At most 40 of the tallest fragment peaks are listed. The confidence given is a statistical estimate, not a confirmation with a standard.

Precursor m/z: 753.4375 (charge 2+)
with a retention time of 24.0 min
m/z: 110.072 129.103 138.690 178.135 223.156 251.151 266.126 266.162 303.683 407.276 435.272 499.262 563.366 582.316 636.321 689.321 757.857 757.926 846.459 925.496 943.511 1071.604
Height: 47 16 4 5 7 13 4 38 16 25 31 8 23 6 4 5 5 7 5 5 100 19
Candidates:
  LALHKPPLHHQSK (fairly confident, 90%)
Modified residues: none
Chemical formula: C69H112N22O16
Theoretical neutral mass: 1504.8627 Da
Precursor error: -1.5 ppm
Intensity explained: 89%
Order not shown by the fragments: L1-H4, P7-L8, H10-K13
Assigned peaks: 110.07 = Imm-H, 129.10 = y1-H2O, 223.16 = internal-LH-CO, 251.15 = internal-LH, 266.13 = internal-HQ, 266.16 = internal-HK, 407.28 = a4, 435.27 = b4, 499.26 = y4, 563.37 = b5, 582.32 = internal-PPLHH, 636.32 = y5, 846.46 = y7, 925.50 = y8-H2O, 943.51 = y8, 1071.60 = y9

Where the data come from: Proteolysis was carried out with trypsin. Ion dissociation was performed by HCD.